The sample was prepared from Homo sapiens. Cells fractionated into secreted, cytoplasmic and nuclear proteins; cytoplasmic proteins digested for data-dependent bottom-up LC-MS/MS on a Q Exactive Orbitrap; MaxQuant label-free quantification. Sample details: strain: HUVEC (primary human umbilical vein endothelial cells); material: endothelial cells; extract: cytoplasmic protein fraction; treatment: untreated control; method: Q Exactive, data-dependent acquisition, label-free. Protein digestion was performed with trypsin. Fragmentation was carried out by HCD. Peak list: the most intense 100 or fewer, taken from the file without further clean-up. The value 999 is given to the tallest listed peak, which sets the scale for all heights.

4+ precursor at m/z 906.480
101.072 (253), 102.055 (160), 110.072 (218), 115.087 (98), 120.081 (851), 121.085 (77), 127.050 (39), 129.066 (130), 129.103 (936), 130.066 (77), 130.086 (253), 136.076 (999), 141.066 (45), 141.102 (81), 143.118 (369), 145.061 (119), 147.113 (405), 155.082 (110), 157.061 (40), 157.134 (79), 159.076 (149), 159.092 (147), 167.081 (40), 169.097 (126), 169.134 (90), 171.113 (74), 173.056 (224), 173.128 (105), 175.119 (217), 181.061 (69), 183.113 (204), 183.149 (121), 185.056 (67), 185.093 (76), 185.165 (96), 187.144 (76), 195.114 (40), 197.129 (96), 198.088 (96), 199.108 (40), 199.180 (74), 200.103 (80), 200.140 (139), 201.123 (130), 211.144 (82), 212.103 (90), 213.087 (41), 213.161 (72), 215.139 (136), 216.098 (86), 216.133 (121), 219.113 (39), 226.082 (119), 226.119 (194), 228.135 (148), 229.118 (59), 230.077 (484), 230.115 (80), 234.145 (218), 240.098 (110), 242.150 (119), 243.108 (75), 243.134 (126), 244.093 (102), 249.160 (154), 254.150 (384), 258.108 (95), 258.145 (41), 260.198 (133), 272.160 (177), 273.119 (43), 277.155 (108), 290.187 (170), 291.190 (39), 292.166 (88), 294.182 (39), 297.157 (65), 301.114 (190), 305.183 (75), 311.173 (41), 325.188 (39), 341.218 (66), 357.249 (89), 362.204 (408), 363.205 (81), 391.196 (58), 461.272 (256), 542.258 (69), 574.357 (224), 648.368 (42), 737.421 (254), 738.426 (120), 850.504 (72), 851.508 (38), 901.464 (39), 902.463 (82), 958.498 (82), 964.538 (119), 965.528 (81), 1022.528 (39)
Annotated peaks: 147.113 -> y1 +K | 234.145 -> y2 +S | 305.183 -> y3 +A | 362.204 -> y4 +G | 461.272 -> y5 +V | 574.357 -> y6 +L | 737.421 -> y7 +Y | 850.504 -> y8 +L | 173.056 -> b2 +DG | 230.077 -> b3 +G | 301.114 -> b4 +A | 542.258 -> b6 +QL | 129.103 -> y1-H2O | 130.086 -> y1-NH3 | 216.133 -> y2-H2O | 145.061 -> a2 | 273.119 -> a4 | 198.088 -> int(GAS-H2O) | 216.098 -> int(GAS) | 228.135 -> int(VGA) | 341.218 -> int(LLN) | 391.196 -> int(NLY) | 101.072 -> imm Q | 102.055 -> imm E | 120.081 -> imm F | 136.076 -> imm Y | 121.085 -> imm F isotope | 363.205 -> y4 isotope | 738.426 -> y7 isotope | 851.508 -> y8 isotope
Possible identities:
1. DGGAQLLFRPLLNKYEQETLENQNLYLVGASK at M+1 [80%]